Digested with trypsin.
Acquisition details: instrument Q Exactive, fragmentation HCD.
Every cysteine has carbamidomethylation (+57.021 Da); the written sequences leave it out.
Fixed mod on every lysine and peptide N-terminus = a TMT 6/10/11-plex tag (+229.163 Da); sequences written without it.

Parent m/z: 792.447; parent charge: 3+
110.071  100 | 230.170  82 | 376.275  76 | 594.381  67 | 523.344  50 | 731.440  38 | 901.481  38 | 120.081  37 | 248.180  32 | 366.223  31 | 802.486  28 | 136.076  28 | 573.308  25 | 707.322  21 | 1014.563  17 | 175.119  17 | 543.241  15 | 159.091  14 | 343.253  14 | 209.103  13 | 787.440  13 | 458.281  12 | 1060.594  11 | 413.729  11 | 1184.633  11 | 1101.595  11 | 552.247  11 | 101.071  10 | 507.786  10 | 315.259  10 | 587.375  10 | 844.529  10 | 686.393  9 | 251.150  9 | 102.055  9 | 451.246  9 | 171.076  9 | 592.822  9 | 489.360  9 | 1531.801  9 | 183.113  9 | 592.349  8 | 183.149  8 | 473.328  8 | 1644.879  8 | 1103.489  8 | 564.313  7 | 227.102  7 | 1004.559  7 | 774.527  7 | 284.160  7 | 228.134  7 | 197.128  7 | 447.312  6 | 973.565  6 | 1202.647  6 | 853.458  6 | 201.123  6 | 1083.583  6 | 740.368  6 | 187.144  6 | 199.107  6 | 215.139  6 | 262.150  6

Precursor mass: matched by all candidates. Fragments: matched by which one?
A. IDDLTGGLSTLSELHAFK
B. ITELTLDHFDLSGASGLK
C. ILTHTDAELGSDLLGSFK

A: IDDLTGGLSTLSELHAFK. Count the b and y ions that match: 19 for A, 3 for B and 3 for C.

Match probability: 0.99
Interpreted peaks: 102.055 -> Imm-E, 110.071 -> Imm-H, 120.081 -> Imm-F, 183.113 -> int(LS-18), 187.144 -> int(LT-28), 197.128 -> int(LT-18), 201.123 -> int(LS), 209.103 -> int(HA), 215.139 -> int(LT), 228.134 -> int(GGL), 230.170 -> whole tag, 251.150 -> int(LH), 315.259 -> a1, 343.253 -> b1, 366.223 -> y4^2, 376.275 -> y1, 458.281 -> b2, 523.344 -> y2, 573.308 -> b3, 594.381 -> y3, 686.393 -> b4, 731.440 -> y4, 787.440 -> b5, 844.529 -> y5, 901.481 -> b7, 973.565 -> y6, 1014.563 -> b8, 1060.594 -> y7, 1083.583 -> b9-18, 1101.595 -> b9, 1184.633 -> b10-18, 1202.647 -> b10, 1531.801 -> b13, 1644.879 -> b14